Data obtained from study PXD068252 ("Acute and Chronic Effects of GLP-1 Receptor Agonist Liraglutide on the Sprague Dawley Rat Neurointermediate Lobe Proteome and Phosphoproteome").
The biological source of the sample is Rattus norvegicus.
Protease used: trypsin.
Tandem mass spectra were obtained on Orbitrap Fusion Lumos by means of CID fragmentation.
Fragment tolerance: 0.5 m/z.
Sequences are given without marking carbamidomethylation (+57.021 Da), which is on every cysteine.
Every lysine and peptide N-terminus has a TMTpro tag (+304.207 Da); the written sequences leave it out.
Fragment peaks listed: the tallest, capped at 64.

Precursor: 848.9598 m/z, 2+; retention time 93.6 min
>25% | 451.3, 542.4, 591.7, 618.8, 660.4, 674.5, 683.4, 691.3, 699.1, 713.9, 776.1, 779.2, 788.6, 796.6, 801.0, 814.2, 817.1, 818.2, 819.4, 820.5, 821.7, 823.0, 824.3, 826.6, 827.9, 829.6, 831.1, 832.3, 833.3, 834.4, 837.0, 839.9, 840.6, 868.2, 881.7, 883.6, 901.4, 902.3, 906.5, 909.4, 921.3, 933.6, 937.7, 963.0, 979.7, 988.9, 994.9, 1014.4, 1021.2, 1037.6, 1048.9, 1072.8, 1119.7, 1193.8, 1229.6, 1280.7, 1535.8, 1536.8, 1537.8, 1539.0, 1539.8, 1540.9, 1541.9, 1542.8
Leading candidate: YTNLLQGWQNR (confidence 0.98)
Formula: C70[13C]7H118N20[15N]2O21
Precursor error: +1.9 ppm
Protein: Oxysterol-binding protein (Osbpl10, F1LWM8)
Taxon: Rattus norvegicus
Precursor neutral mass: 1695.905 Da
Fragment matches:
660.4 y5
788.6 y6
901.4 y7
451.3 y7++
1014.4 y8
1229.6 y10
683.4 b3
796.6 b4
909.4 b5
1037.6 b6
1280.7 b8
779.2 b4-NH3
839.9 precursor-H2O++